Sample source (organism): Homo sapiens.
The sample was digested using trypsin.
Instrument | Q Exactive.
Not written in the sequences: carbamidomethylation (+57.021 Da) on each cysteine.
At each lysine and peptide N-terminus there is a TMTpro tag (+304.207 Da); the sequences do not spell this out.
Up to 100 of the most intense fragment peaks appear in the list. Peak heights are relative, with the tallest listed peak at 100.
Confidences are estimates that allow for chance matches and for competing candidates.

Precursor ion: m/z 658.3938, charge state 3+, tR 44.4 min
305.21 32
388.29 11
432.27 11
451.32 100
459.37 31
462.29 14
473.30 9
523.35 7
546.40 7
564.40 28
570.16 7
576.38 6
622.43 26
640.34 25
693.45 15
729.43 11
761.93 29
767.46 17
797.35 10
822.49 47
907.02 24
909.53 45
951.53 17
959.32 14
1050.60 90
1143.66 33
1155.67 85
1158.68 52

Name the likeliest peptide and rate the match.
KADVEEEIK (99%)

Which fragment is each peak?
305.21 -> tag ion | 451.32 -> y(1) | 462.29 -> b(3) 2+ | 564.40 -> y(2) | 693.45 -> y(3) | 761.93 -> b(8) 2+ | 822.49 -> y(4) | 951.53 -> y(5) | 1050.60 -> y(6)

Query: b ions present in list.
b3 and b8.

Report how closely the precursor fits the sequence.
Expected m/z 658.3960; deviation -3.4 ppm.